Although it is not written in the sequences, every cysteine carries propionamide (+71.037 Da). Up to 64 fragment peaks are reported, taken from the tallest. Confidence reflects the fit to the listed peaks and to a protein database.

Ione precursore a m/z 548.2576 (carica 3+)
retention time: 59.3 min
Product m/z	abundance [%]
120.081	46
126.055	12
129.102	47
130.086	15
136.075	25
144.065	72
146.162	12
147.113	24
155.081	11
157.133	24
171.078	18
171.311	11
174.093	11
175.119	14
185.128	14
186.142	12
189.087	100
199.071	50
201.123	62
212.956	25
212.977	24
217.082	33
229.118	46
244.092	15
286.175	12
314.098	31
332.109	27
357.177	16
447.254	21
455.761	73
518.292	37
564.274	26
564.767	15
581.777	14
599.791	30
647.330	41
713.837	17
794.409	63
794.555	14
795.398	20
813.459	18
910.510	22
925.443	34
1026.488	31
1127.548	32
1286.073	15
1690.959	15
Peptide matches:
1. DTDLATTMFEAGKDK (99%)
Modified residues: none; Formula: C69H111N17O27S; Explained intensity: 64%; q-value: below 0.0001; Organism: Bos taurus; Order not shown by the fragments: D1-T2, G12-D14
Peaks accounted for: y1 at 147.113, y4 at 447.254, y5 at 518.292, y6 at 647.330, y7 at 794.409, y8 at 925.443, y9 at 1026.488, y10 at 1127.548, y10(2+) at 564.274, y11(2+) at 599.791, y13(2+) at 713.837, b2 at 217.082, b3 at 332.109, y1-H2O at 129.102, y1-NH3 at 130.086, b2-H2O at 199.071, b3-H2O at 314.098, a2 at 189.087, int LA-CO at 157.133, int LA at 185.128, int DL-CO at 201.123, int DL at 229.118, int LAT at 286.175, F immonium at 120.081

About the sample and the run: Sample from Bos taurus. The sample: strain: German Holstein; material: kidney cortex and medulla; medium: total mixed ration, 15% crude protein. For digestion, trypsin was used. The experiment used Q Exactive HF as its mass spectrometer.